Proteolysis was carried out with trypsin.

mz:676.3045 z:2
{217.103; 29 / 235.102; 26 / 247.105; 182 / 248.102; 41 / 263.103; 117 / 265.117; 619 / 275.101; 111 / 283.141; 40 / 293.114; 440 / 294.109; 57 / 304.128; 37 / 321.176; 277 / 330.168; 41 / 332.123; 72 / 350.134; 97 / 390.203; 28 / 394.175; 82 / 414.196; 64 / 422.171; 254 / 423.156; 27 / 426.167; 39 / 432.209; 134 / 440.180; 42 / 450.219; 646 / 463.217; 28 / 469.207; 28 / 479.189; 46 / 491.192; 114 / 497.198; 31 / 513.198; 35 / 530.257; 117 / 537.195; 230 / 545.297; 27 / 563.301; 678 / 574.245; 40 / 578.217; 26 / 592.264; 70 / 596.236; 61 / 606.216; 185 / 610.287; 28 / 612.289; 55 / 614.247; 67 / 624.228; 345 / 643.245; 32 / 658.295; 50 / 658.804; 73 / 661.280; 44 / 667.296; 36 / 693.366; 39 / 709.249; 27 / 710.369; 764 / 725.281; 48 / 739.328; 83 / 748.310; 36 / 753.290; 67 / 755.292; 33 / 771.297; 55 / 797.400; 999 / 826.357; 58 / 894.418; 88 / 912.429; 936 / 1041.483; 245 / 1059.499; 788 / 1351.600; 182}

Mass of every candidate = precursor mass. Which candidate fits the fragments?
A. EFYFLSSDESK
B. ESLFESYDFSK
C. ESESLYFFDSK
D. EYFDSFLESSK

D - EYFDSFLESSK.

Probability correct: 0.99
Fragment ions: 263.103 int(FD) | 265.117 a2 | 275.101 b2-H2O | 293.114 b2 | 321.176 y3 | 330.168 int(LES) | 332.123 int(FDS-H2O) | 350.134 int(FDS) | 390.203 y7-H2O++ | 422.171 b3-H2O | 426.167 int(YFD) | 432.209 y4-H2O | 440.180 b3 | 450.219 y4 | 463.217 int(DSFL) | 497.198 int(FDSF) | 513.198 int(YFDS) | 530.257 y9++ | 537.195 b4-H2O | 545.297 y5-H2O | 563.301 y5 | 624.228 b5-H2O | 667.296 prec-H2O++ | 710.369 y6 | 771.297 b6-H2O | 797.400 y7 | 894.418 y8-H2O | 912.429 y8 | 1041.483 y9-H2O | 1059.499 y9 | 1351.600 prec